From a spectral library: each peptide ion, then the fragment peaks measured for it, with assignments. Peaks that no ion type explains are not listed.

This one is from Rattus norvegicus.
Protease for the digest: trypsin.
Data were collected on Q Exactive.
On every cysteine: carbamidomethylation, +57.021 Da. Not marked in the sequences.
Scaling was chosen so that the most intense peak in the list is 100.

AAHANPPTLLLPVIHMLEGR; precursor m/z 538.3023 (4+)
169.133 49 PV-CO internal
197.129 65 PV internal
232.140 33 y2
280.138 24 b3
323.146 15 HAN internal
351.179 24 b4
371.683 25 y6 2+
465.219 100 b5
474.270 35 y4
526.294 46 y9 2+
562.278 33 b6
605.304 61 y5
742.360 80 y6
855.458 66 y7
873.470 18 b9
1051.588 50 y9
Reliability: 99%

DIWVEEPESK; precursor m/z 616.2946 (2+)
129.103 16 y1-H2O
130.087 8 y1-NH3
147.113 16 y1
159.091 100 imm(W)
201.123 68 a2
227.103 9 EP internal
229.116 15 b2
234.146 22 y2
258.161 24 WV-CO internal
286.158 6 WV internal
314.137 7 PES internal
400.198 6 y7-H2O 2+
415.202 12 b3
460.245 56 y4
571.278 11 y5-H2O
589.283 11 y5
700.308 12 y6-H2O
718.320 36 y6
817.398 32 y7
1003.482 19 y8
Reliability: 99%

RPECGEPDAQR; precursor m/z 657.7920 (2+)
157.109 13 y1-H2O
175.118 58 y1
254.161 7 b2
374.213 100 y3
543.233 8 b4
586.295 13 y5
649.286 16 prec-NH3 2+
729.294 27 b6
941.382 73 b8
1158.487 12 y10
Reliability: 99%

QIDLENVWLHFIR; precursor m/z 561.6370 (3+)
120.080 16 imm(F)
159.091 71 imm(W)
175.119 38 y1
201.123 58 ID-CO internal
214.155 50 a2
225.123 17 b2-NH3
229.120 21 ID internal
244.093 25 EN internal
285.133 11 HF internal
286.668 17 y4 2+
288.203 15 y2
339.166 13 b3-H2O
340.150 19 b3-NH3
358.162 13 DLE internal
435.269 43 y3
452.248 14 b4-H2O
572.329 100 y4
581.292 12 b5-H2O
685.416 76 y5
695.327 41 b6-H2O
794.397 22 b7-H2O
871.491 87 y6
970.563 20 y7
1084.597 18 y8
Reliability: 99%

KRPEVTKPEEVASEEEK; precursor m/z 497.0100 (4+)
129.103 94 y1-H2O
130.087 30 y1-NH3
147.113 47 y1
173.128 49 VT-CO internal
189.087 38 SE-CO internal
199.108 29 PE-CO internal
201.123 29 VT internal
217.081 40 SE internal
227.103 59 PE internal
258.144 35 y2-H2O
268.178 34 b2-NH3
276.159 37 y2
356.145 42 PEE internal
387.191 29 y3-H2O
405.200 20 y3
494.272 24 b4-NH3
534.244 27 y4
589.312 22 b10-NH3 2+
597.829 23 b10 2+
621.268 100 y5
692.311 91 y6
711.413 20 b6
839.521 16 b7
Reliability: 99%